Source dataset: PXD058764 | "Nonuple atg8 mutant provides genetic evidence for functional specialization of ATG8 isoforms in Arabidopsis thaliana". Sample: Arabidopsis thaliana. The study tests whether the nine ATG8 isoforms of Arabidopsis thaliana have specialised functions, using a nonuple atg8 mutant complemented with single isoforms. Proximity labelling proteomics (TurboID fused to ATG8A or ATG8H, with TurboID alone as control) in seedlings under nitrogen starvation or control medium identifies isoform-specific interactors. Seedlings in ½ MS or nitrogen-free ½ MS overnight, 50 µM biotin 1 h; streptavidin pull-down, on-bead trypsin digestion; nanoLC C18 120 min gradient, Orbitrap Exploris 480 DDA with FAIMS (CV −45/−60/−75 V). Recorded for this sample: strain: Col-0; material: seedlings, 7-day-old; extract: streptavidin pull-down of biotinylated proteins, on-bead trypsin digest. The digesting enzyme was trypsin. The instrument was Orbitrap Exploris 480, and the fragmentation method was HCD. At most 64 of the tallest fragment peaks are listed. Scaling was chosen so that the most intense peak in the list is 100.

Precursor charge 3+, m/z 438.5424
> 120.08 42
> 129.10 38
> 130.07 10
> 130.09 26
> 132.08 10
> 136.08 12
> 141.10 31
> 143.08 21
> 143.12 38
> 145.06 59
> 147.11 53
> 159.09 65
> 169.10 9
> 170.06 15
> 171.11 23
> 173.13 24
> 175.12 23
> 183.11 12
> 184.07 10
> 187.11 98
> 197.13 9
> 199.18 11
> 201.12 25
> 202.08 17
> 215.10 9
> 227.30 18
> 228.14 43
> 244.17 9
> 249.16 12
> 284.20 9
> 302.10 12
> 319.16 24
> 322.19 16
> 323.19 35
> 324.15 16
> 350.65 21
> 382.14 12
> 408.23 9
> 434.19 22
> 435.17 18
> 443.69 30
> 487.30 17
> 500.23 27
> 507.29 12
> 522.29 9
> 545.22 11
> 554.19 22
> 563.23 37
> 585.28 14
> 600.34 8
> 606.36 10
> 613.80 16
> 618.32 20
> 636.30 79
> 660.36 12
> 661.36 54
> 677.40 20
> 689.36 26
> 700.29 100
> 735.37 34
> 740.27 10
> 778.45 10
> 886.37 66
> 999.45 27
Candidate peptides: {"SGGLLWHEDGDK": "firm"}
Molecular formula: C57H84N16O20
Calculated monoisotopic mass: 1312.6048 Da
Precursor mass error: +0.4 ppm
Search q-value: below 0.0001
Observed mass: 1312.605 Da
Order taken from the database: G10-D11
Peak labels:
- y1-H2O, 129.10
- y1-NH3, 130.09
- b2, 145.06
- y1, 147.11
- imm. W, 159.09
- b3-H2O, 184.07
- b3, 202.08
- int GGL, 228.14
- int GLL, 284.20
- int EDG, 302.10
- y3, 319.16
- y6++, 350.65
- int HED, 382.14
- y4, 434.19
- y7-NH3++, 435.17
- y7++, 443.69
- y8++, 500.23
- y5-H2O, 545.22
- y5, 563.23
- y10++, 585.28
- y11++, 613.80
- y6, 700.29
- y7, 886.37
- y8, 999.45